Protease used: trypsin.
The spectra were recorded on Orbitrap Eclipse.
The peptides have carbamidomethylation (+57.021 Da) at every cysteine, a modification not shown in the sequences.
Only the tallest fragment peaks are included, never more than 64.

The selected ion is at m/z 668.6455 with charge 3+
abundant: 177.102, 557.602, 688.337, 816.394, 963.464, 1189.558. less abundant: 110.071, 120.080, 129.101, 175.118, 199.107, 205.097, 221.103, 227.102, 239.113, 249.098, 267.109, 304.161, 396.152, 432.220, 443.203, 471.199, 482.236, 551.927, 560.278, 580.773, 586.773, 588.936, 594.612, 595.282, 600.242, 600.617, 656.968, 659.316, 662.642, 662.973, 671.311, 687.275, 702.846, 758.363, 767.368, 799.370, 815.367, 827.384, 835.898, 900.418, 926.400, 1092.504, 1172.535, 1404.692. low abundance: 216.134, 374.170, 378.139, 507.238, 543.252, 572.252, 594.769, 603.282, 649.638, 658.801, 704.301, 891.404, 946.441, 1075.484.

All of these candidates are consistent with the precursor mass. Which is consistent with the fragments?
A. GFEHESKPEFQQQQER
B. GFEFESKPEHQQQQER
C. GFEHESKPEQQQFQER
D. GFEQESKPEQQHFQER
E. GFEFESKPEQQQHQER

Final answer: A, GFEHESKPEFQQQQER. The b and y ion matches total 23 for A, 11 for B, 18 for C, 7 for D and 6 for E.

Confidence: 0.99
Interpreted peaks: y9 at 1189.56 | y5 at 688.34 | y13^3 at 557.60 | y7 at 963.46 | a2 at 177.10 | y6 at 816.39 | y13^2 at 835.90 | y9^2 at 595.28 | p-NH3^3 at 662.97 | y4 at 560.28 | int. EH at 267.11 | imm F at 120.08 | b5 at 600.24 | y12^2 at 767.37 | b2 at 205.10 | imm H at 110.07 | b4 at 471.20 | int. PE at 227.10 | y12-H2O^2 at 758.36 | b6 at 687.28 | y1 at 175.12 | p-H2O^3 at 662.64 | y6-NH3 at 799.37 | int. EH-H2O at 249.10 | y11^2 at 702.85 | y3 at 432.22 | y8 at 1092.50 | y14^2 at 900.42 | y9-NH3 at 1172.54 | y5-NH3 at 671.31 | y7^2 at 482.24 | a4 at 443.20 | y11 at 1404.69 | b7 at 815.37 | y14^3 at 600.62 | y9-NH3^2 at 586.77 | y13-NH3^2 at 827.38 | y2 at 304.16 | int. EH-CO at 239.11 | int. PE-CO at 199.11 | int. EHE at 396.15 | y15^3 at 649.64 | b10^2 at 594.77 | y8-NH3 at 1075.48 | y7-NH3 at 946.44 | int. SK at 216.13 | b11^2 at 658.80 | y4-NH3 at 543.25 | int. PEF at 374.17 | int. EHE-H2O at 378.14